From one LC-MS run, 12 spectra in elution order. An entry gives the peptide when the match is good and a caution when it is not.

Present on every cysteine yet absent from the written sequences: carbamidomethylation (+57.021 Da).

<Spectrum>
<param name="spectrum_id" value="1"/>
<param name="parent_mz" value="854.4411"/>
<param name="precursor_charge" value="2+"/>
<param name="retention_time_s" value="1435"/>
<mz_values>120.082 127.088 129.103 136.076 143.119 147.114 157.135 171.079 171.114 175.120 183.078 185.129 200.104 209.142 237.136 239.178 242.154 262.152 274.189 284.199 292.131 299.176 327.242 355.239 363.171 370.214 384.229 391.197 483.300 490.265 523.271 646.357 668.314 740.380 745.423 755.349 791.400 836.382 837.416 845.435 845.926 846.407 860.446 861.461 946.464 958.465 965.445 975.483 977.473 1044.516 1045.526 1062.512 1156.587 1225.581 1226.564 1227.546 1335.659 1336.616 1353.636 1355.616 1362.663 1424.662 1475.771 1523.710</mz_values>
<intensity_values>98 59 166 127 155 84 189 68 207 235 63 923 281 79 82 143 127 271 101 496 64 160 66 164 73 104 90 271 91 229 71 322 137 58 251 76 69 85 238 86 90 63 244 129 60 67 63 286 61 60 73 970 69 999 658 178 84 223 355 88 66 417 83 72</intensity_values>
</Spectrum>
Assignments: y1 = 175.120 | y2 = 262.152 | y3 = 391.197 | y4 = 490.265 | y6 = 745.423 | y7 = 860.446 | y8 = 975.483 | y10 = 1225.581 | y11 = 1353.636 | y12 = 1424.662 | b2 = 185.129 | b3 = 284.199 | b4 = 355.239 | b5 = 483.300 | b6 = 646.357 | b10 = 1062.512 | y8-NH3 = 958.465 | y11-NH3 = 1336.616 | y11-H2O²⁺ = 668.314 | b10-H2O = 1044.516 | a2 = 157.135 | a4 = 327.242 | precursor-H2O²⁺ = 845.435 | precursor-NH3²⁺ = 845.926 | internal AV-CO = 143.119 | internal AV = 171.114 | internal AQ = 200.104 | internal QY = 292.131 | internal VAQ = 299.176 | internal AQY = 363.171 | Y immonium = 136.076 | b10-H2O 13C = 1045.526
Likeliest peptide: IAVAQYSDDVK[+27.9949]VESR (strong, 90%)
Explained intensity: 71%
From protein: Collagen alpha-3(VI) chain (COL6A3, P12111)

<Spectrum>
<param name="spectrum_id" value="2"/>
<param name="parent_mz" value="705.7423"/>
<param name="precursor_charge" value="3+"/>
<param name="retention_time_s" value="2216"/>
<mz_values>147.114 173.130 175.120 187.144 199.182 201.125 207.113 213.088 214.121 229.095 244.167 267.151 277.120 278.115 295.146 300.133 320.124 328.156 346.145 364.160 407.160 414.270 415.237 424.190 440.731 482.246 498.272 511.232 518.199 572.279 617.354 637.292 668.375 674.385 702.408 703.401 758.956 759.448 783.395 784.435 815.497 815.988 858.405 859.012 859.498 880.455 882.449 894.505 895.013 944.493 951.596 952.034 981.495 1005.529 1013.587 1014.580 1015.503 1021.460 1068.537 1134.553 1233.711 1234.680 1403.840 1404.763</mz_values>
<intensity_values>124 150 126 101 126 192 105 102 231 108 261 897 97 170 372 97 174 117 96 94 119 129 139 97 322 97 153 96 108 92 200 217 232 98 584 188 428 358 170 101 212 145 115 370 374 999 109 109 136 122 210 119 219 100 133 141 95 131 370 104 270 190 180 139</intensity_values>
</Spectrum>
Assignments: y1 = 147.114 | y11 = 1233.711 | y11²⁺ = 617.354 | y13²⁺ = 702.408 | y14²⁺ = 758.956 | y15²⁺ = 815.497 | y16²⁺ = 859.012 | b2 = 214.121 | b3 = 328.156 | internal NNA = 300.133
Likeliest peptide: VNNASLIGLGYTQTLR[+14.0157]PGVK (very weak, 15%); or VNNASLIGLGYTQTLRPGVK[+14.0157] (very weak, 10%)
Positional isomers that this scan does not fully resolve.

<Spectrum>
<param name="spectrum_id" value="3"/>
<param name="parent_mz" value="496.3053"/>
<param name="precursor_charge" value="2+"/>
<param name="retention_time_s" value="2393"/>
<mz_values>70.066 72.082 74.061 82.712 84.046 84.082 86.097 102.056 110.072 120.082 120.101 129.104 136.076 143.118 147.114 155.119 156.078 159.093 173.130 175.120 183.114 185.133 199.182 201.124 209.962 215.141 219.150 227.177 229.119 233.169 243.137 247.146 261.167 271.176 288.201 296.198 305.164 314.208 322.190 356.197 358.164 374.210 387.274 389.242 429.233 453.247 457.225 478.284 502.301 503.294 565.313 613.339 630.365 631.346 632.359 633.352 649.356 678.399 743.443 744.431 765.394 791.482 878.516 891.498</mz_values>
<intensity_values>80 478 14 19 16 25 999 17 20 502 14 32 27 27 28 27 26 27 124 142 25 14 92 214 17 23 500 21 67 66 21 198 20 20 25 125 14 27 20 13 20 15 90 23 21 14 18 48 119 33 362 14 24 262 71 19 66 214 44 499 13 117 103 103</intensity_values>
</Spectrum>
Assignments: y1 = 175.120 | y2 = 322.190 | y3 = 478.284 | y4 = 565.313 | y5 = 678.399 | y6 = 791.482 | y7 = 878.516 | b2 = 201.124 | b3 = 314.208 | y2-NH3 = 305.164 | b2-H2O = 183.114 | b3-H2O = 296.198 | a2 = 173.130 | internal LI-CO = 199.182 | internal LI = 227.177 | L/I immonium = 86.097 | F immonium = 120.082
Likeliest peptide: LSLISK[+27.9949]FR (strong, 90%)
Explained intensity: 49%

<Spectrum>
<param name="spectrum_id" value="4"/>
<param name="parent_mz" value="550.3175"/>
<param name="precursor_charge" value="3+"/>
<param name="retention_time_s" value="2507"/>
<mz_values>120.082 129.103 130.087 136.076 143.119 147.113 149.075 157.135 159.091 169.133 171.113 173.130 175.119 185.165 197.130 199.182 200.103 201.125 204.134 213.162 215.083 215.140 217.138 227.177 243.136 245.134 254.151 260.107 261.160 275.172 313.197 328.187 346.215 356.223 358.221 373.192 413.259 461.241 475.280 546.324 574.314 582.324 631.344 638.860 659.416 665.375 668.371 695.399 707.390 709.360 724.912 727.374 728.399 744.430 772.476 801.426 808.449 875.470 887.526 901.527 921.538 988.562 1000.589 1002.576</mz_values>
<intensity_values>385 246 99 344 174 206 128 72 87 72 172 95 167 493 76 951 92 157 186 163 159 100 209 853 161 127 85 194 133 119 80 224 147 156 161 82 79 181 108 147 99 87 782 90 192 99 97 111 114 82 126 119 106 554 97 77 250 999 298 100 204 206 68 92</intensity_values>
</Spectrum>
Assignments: y1 = 147.113 | y6 = 707.390 | y7 = 808.449 | y8 = 921.538 | y10²⁺ = 582.324 | y11²⁺ = 638.860 | b2 = 260.107 | b3 = 373.192 | b6 = 728.399 | y1-H2O = 129.103 | y1-NH3 = 130.087 | y3-H2O²⁺ = 159.091
Likeliest peptide: MQLLEIITTEK[+14.0157]TSK (very weak, 30%); or MQLLEIITTE[+14.0157]KTSK (very weak, 10%)
Positional isomers that this scan does not fully resolve.

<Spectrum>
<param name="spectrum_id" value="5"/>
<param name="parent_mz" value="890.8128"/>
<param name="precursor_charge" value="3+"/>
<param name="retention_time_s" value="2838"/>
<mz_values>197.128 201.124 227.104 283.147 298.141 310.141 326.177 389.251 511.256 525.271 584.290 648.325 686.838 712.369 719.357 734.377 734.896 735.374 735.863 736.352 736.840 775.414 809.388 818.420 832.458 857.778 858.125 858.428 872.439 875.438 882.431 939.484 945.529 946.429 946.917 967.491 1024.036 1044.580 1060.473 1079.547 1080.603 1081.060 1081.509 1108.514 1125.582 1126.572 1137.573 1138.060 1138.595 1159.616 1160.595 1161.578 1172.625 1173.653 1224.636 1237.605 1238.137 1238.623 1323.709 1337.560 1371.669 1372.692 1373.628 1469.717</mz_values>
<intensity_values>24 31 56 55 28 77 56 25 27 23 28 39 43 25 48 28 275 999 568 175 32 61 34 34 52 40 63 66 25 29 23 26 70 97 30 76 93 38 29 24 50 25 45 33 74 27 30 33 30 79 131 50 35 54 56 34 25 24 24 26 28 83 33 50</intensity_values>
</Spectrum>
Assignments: y10 = 1079.547 | y15²⁺ = 818.420 | y18²⁺ = 967.491 | y19²⁺ = 1024.036 | y24³⁺ = 857.778 | b2 = 197.128 | b3 = 326.177 | b5 = 511.256 | y13-H2O²⁺ = 712.369
Likeliest peptide: VPEANILGQIGHGYK[+14.0157]YAIGSLNEGR (very weak, 35%)

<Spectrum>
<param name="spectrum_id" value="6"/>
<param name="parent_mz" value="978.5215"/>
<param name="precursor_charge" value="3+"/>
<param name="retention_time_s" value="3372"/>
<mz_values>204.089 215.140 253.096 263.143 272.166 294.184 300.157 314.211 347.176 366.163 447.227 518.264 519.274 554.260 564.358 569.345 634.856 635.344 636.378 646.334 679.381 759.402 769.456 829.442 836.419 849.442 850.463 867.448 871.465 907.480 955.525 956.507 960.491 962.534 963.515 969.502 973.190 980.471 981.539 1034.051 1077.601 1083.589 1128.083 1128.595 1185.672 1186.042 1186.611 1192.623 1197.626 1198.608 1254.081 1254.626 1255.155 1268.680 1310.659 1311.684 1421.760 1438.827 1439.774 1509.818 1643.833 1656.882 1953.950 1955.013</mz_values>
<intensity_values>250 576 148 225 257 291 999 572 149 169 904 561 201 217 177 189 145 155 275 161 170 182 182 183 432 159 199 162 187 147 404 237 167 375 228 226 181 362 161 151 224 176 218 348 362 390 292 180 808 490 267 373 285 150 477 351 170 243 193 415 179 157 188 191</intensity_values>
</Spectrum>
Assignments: y2 = 294.184 | y5 = 636.378 | y7 = 850.463 | y10 = 1268.680 | y10²⁺ = 634.856 | y15²⁺ = 871.465 | y17 = 1953.950 | y18²⁺ = 1034.051 | y20²⁺ = 1128.083 | y23²⁺ = 1310.659 | b2 = 215.140 | b3 = 314.211 | b5 = 564.358 | b6 = 679.381 | b8 = 867.448 | b10 = 1077.601 | b11 = 1192.623 | b8-H2O = 849.442 | b9-H2O = 962.534 | b22-NH3²⁺ = 1197.626 | b24-H2O²⁺ = 1311.684 | y20²⁺ 13C = 1128.595
Likeliest peptide: TIVLHDTSLPDVSATDFEK[+14.0157]VDLTQFK (very weak, 25%); or TIVLHDTSLPDVSATDFE[+14.0157]KVDLTQFK (very weak, 10%)
Positional isomers that this scan does not fully resolve.

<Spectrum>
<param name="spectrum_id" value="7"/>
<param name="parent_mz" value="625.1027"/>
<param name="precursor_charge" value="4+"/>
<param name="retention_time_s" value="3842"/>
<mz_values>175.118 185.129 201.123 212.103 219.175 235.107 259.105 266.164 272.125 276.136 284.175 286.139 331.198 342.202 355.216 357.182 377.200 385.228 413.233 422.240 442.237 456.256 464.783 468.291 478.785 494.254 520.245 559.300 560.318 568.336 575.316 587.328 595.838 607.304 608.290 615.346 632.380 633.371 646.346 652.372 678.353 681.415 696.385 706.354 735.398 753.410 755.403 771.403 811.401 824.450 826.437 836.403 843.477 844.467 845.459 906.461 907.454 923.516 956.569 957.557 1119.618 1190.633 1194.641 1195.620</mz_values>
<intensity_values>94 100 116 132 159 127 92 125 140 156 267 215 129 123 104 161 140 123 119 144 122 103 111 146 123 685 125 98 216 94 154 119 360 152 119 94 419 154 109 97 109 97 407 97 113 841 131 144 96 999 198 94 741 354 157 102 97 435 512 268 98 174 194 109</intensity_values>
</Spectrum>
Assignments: y2 = 284.175 | y4 = 468.291 | y6 = 696.385 | y7 = 753.410 | y7²⁺ = 377.200 | y8 = 824.450 | y9 = 923.516 | y12 = 1194.641 | y15²⁺ = 771.403 | b2 = 276.136 | b5 = 632.380 | b7 = 843.477 | b7²⁺ = 422.240 | b8 = 956.569 | b8²⁺ = 478.785 | b9 = 1119.618 | b9²⁺ = 560.318 | b10 = 1190.633 | b10²⁺ = 595.838 | b11²⁺ = 652.372 | y2-H2O = 266.164 | b2-NH3 = 259.105 | b5-NH3 = 615.346 | b7-NH3 = 826.437 | b7-H2O²⁺ = 413.233 | b10-NH3²⁺ = 587.328 | internal AI = 185.129 | internal PN = 212.103 | internal YA = 235.107 | internal GDV = 272.125 | internal IGD = 286.139
Likeliest peptide: FQTK[+14.0157]IPNIYAIGDVVAGPMLAHK (strong, 85%)
Explained intensity: 62%
From protein: Dihydrolipoyl dehydrogenase, mitochondrial (DLD, P09622)

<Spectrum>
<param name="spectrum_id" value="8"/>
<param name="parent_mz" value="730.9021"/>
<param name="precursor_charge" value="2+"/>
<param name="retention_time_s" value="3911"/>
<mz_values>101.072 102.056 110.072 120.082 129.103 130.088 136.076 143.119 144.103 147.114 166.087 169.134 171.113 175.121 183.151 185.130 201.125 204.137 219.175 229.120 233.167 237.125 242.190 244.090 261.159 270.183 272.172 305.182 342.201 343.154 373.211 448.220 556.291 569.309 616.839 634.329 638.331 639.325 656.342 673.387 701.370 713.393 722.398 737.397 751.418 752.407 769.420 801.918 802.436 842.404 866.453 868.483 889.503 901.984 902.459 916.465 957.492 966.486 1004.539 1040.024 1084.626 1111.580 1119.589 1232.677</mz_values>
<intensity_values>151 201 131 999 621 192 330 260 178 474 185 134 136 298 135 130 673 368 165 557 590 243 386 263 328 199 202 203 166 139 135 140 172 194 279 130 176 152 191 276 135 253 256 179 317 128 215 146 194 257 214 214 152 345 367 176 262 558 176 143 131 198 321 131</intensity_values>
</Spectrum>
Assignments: y1 = 147.114 | y2 = 204.137 | y3 = 305.182 | y6 = 634.329 | y10 = 1119.589 | y11 = 1232.677 | y11²⁺ = 616.839 | y12²⁺ = 673.387 | b2 = 229.120 | b3 = 342.201 | y1-H2O = 129.103 | y1-NH3 = 130.088 | a2 = 201.125 | E immonium = 102.056
Likeliest peptide: DLLDDLK[+14.0157]SELTGK (weak, 45%); or DLLDDLKSE[+14.0157]LTGK (very weak, 15%); or DLLD[+14.0157]DLKSELTGK (very weak, 15%); or DLLDD[+14.0157]LKSELTGK (very weak, 15%)
Positional isomers that this scan does not fully resolve.
From protein: Annexin A5 (ANXA5, P08758)

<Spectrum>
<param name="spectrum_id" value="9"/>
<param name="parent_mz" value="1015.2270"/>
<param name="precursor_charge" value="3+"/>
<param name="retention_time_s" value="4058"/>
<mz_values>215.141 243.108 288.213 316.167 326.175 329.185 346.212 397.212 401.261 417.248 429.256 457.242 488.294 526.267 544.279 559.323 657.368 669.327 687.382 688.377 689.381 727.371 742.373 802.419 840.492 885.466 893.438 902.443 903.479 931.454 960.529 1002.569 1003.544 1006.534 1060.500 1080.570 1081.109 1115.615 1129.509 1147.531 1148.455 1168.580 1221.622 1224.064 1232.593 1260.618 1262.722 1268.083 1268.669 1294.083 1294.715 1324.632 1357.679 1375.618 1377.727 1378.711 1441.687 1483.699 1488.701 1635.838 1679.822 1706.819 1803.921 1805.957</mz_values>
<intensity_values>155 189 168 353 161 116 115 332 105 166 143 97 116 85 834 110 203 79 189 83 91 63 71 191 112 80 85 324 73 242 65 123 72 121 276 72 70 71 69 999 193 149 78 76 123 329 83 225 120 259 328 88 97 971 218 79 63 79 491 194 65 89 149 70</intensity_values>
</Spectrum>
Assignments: y9 = 1002.569 | y11 = 1262.722 | b2 = 215.141 | b3 = 329.185 | b4 = 457.242 | b6 = 669.327 | b11-NH3 = 1221.622
Likeliest peptide: TLNQPDSQLQLTTGNGLFLSEGLK[+14.0157]LVDK (very weak, 25%); or TLNQPDSQLQLTTGNGLFLSEGLKLVD[+14.0157]K (very weak, 5%)
Positional isomers that this scan does not fully resolve.

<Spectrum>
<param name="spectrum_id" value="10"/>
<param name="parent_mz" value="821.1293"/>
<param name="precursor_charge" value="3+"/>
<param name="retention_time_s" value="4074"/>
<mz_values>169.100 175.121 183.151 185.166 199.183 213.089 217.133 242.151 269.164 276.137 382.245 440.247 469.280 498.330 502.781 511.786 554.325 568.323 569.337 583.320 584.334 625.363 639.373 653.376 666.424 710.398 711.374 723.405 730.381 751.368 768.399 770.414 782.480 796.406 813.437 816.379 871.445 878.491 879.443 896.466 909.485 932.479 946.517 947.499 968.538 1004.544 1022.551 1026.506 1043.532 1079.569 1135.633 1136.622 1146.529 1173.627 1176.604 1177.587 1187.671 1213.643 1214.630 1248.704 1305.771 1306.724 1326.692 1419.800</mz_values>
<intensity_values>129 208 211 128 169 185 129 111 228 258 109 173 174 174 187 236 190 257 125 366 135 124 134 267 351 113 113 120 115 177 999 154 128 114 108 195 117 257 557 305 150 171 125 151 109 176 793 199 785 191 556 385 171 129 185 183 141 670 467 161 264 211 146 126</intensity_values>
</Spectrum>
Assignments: y2 = 269.164 | y3 = 382.245 | y4 = 469.280 | y5 = 583.320 | y6 = 711.374 | y7 = 768.399 | y8 = 896.466 | y9 = 1043.532 | y11 = 1213.643 | y12 = 1326.692 | b4 = 498.330 | b6 = 666.424 | b8 = 878.491 | b10 = 1022.551 | b10²⁺ = 511.786 | b11 = 1135.633 | b11²⁺ = 568.323 | b12 = 1248.704 | b13²⁺ = 653.376 | y7-NH3 = 751.368 | y8-NH3 = 879.443 | y9-NH3 = 1026.506 | b10-H2O = 1004.544 | b10-H2O²⁺ = 502.781 | a2 = 199.183 | internal PD = 213.089 | internal FQ = 276.137
Likeliest peptide: LIK[+14.0157]EPAPDSGLLGLFQGQNSLLH (moderate, 65%); or LIKE[+14.0157]PAPDSGLLGLFQGQNSLLH (very weak, 25%)
Positional isomers that this scan does not fully resolve.
From protein: Isochorismatase domain-containing protein 2 (ISOC2, Q96AB3)

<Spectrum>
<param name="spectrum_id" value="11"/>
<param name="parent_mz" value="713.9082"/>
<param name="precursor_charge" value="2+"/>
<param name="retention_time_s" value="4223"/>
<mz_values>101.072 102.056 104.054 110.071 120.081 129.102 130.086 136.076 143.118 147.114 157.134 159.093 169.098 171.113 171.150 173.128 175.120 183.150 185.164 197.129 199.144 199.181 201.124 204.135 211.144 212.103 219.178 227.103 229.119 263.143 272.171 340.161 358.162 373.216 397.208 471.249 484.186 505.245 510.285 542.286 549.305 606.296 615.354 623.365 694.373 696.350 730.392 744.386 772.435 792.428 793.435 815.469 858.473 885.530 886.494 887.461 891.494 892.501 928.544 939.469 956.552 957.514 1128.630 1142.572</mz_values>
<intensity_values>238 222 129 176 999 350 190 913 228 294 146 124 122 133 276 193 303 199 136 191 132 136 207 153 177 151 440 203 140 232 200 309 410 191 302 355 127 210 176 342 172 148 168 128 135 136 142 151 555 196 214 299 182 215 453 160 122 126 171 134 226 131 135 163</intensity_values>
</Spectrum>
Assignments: y1 = 175.120 | y2 = 272.171 | y3 = 373.216 | y8 = 772.435 | y9 = 885.530 | y10 = 956.552 | b2 = 229.119 | b3 = 358.162 | b4 = 471.249 | b5 = 542.286 | b7-H2O = 694.373 | a2 = 201.124 | E immonium = 102.056
Likeliest peptide: [+27.9949]-LSELALGAASLTPR (strong, 90%)
Explained intensity: 24%
From protein: Sodium-dependent phosphate transport protein 2C (SLC34A3, Q8N130)

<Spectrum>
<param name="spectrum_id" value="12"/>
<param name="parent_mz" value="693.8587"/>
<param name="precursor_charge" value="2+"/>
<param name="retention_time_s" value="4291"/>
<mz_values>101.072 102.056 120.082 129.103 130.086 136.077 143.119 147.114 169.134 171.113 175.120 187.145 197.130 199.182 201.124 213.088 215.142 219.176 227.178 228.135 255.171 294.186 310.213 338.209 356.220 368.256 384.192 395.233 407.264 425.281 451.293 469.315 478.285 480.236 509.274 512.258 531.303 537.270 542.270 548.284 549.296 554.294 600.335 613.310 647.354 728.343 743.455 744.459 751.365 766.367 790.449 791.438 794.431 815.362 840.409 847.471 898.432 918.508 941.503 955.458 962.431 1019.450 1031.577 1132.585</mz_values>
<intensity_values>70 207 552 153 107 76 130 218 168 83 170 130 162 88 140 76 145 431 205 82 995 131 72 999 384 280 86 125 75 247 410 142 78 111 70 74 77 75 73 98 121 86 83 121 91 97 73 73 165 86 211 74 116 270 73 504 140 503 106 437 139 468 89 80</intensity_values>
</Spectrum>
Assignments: y1 = 147.114 | y2 = 294.186 | y3 = 395.233 | y4 = 542.270 | y5 = 613.310 | y6 = 728.343 | y7 = 815.362 | y8 = 962.431 | y9 = 1019.450 | b2 = 255.171 | b3 = 368.256 | b4 = 425.281 | y1-H2O = 129.103 | y1-NH3 = 130.086 | y7-CH4SO = 751.365 | y8-CH4SO = 898.432 | y9-CH4SO = 955.458 | b4-H2O = 407.264 | a2 = 227.178 | F immonium = 120.082
Likeliest peptide: [+27.9949]-LLLGFSDAM[+15.9949]TFK (weak, 45%); or [+27.9949]-ILLGFSDAM[+15.9949]TFK (weak, 45%)
The sequence fits with Ile and with Leu.

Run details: Species: Homo sapiens. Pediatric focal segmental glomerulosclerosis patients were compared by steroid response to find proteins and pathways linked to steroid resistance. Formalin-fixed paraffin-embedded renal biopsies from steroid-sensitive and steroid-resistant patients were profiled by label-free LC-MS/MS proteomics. Experimental condition: material: kidney biopsy, formalin-fixed paraffin-embedded; clinical group: focal segmental glomerulosclerosis (children). Digestion was done with trypsin. The instrument was Q Exactive HF, and the fragmentation method was HCD.